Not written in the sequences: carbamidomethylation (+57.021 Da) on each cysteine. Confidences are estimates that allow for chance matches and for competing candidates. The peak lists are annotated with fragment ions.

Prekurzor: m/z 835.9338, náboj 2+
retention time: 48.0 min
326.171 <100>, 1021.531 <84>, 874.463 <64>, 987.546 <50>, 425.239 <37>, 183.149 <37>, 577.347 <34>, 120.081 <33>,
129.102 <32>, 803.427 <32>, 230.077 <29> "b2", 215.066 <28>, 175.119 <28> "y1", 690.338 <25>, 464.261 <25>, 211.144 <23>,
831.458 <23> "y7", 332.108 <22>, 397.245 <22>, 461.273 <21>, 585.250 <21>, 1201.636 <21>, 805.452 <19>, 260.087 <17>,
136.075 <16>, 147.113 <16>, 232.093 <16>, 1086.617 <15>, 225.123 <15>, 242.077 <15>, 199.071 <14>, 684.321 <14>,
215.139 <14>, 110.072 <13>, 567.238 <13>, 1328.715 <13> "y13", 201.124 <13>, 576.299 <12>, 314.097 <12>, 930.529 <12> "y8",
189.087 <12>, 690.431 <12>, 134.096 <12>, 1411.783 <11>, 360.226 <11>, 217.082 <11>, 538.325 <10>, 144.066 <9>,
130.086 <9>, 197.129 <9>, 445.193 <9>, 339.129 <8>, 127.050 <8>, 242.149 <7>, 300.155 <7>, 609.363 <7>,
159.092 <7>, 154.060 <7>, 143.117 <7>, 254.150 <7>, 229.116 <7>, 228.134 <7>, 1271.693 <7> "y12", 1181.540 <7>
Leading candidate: DNLGGGNLVTVEDIVR
Probability: 0.90
Precursor error: -6.3 ppm | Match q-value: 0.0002

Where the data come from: Source organism: Nicotiana benthamiana. The peptides result from digestion with trypsin. Mass spectrometer used: Q Exactive.